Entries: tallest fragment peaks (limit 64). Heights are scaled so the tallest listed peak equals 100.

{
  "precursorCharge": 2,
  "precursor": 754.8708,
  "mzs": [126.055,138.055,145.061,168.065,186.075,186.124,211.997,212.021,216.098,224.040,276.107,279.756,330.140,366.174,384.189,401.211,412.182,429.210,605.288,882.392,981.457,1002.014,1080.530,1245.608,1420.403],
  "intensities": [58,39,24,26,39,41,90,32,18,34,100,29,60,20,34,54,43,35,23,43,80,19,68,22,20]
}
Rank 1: SGANVVVNYSGNEAK
Match probability: 0.99
PTMs: none; Theoretical neutral mass: 1507.7267 Da; Matched intensity: 43%; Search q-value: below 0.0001; Protein: 3-oxoacyl-[acyl-carrier-protein] reductase FabG (fabG, P51831); Species: Bacillus subtilis; Measured neutral mass: 1507.727 Da
Ions assigned:
145.061  b_2
216.098  b_3
330.140  b_4
401.211  a_5
412.182  b_5-17
429.210  b_5
605.288  y_6
882.392  y_8
981.457  y_9
1080.530  y_10

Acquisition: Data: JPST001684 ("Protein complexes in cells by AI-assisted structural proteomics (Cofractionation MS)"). Organism of origin: Bacillus subtilis subsp. subtilis str. 168. Recorded for this sample: strain: 168. enzyme=trypsin. The data come from Q Exactive.